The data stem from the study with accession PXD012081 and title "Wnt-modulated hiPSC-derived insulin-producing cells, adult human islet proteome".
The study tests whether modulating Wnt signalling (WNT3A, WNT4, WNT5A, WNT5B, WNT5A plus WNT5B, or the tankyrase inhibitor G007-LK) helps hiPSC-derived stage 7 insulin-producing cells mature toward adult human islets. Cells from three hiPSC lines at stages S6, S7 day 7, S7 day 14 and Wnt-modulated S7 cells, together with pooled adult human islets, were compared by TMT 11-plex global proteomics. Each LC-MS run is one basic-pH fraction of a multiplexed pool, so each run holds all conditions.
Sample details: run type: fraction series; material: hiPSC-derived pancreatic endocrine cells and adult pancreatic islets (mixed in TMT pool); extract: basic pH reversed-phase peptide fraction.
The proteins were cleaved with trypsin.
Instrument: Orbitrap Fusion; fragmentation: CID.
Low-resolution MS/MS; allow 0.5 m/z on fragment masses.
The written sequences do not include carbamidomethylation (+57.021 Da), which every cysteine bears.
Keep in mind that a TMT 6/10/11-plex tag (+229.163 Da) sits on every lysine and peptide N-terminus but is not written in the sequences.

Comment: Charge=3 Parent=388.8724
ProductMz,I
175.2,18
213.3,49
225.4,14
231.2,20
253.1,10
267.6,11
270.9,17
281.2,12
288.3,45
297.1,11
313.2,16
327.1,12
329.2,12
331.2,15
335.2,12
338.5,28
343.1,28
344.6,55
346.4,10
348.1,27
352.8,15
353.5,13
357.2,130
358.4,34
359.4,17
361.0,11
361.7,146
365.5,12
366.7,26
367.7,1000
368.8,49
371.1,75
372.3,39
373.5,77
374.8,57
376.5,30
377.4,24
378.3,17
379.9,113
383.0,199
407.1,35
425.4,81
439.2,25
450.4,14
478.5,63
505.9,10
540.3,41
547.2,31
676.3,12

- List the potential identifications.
  TFM(ox)DHLR
ID confidence: 99%

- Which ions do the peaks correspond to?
  y3 2+ (213.3) | y2 (288.3) | b4-H2O 2+ (361.7) | prec-H2O 3+ (383.0) | y3 (425.4) | b5 2+ (439.2) | b2 (478.5) | y4 (540.3)

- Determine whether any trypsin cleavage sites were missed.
  The peptide contains none.